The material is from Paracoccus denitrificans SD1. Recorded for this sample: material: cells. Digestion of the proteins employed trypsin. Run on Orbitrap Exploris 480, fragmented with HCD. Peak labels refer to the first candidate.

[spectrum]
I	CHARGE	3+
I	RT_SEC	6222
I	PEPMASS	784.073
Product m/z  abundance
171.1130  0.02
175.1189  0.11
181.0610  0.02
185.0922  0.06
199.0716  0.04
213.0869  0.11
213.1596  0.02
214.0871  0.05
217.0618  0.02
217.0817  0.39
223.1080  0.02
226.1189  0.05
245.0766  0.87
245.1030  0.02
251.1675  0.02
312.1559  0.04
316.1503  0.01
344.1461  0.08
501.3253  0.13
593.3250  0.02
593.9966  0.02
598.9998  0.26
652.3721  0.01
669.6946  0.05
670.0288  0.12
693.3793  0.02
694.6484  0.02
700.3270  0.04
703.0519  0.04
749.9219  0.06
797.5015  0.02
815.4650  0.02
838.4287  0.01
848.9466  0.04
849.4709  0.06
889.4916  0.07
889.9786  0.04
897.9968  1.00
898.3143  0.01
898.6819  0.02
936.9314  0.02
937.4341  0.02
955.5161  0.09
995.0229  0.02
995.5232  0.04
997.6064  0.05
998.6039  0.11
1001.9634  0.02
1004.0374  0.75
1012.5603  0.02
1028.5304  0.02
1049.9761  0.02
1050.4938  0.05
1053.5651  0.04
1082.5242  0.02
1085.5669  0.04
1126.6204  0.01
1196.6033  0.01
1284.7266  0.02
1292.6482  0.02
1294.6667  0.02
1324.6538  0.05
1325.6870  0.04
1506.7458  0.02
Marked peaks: 175.12 [y1], 501.33 [y4], 251.17 [y4^2], 693.38 [y11^2], 749.92 [y12^2], 849.47 [y14^2], 898.00 [y15^2], 955.52 [y16^2], 1004.04 [y17^2], 669.69 [y17^3], 1053.57 [y18^2], 245.08 [b2], 344.15 [b3], 1506.75 [b13], 889.49 [y15-NH3^2], 995.02 [y17-H2O^2], 995.52 [y17-NH3^2], 217.08 [a2], 316.15 [a3], 171.11 [int. GL], 185.09 [int. PD-CO], 213.09 [int. PD], 226.12 [int. PQ], 312.16 [int. VPD]
Interpretation: DEVPDPQALELWLEVDGLRR
Conf.: secure, 99%
Chemical formula: C104H164N28O34
Calculated monoisotopic mass: 2349.1965 Da
Protein match: 5-carboxymethyl-2-hydroxymuconate delta-isomerase (Pden_2753, A1B5P3)
Protein's organism: Paracoccus denitrificans
Stretches of unproven order: D1-E2, Q7-A8, E10-L13, E14-D16, G17-R19